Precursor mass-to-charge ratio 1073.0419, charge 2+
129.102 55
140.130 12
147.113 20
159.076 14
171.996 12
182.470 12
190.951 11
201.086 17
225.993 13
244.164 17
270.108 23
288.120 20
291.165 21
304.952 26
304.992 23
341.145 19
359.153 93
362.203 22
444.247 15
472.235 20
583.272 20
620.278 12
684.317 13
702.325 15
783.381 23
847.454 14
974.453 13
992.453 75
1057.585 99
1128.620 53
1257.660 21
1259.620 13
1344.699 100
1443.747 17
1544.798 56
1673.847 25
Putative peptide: GTEAIETVSEAPLKVEEAGSK
Confidence: near certain, 99%
Monoisotopic mass: 2144.0849 Da
Error: -7.3 ppm
Source protein: Nuclear receptor corepressor 2 (Ncor2, Q9WU42)
Position in protein: 879-899
Observed mass: 2144.069 Da
Stretches of unproven order: G1-T2, P12-L13, K14-V15, G19-S20
Fragment annotation:
ion	m/z
y1	147.113
y3	291.165
y4	362.203
y6	620.278
y8	847.454
y10	1057.585
y11	1128.620
y12	1257.660
y13	1344.699
y14	1443.747
y15	1544.798
y16	1673.847
b2	159.076
b3	288.120
b4	359.153
b5	472.235
b7	702.325
y1-H2O	129.102
b3-H2O	270.108
b4-H2O	341.145
b6-H2O	583.272
b7-H2O	684.317
b8-H2O	783.381
EA internal	201.086

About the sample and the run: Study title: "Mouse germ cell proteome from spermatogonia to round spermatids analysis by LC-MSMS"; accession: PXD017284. Source species: Mus musculus. Experimental condition: material: male germ cells; fraction: fraction 1. Protease used: trypsin. The peptide ions were fragmented by HCD; the mass spectrometer was Q Exactive HF.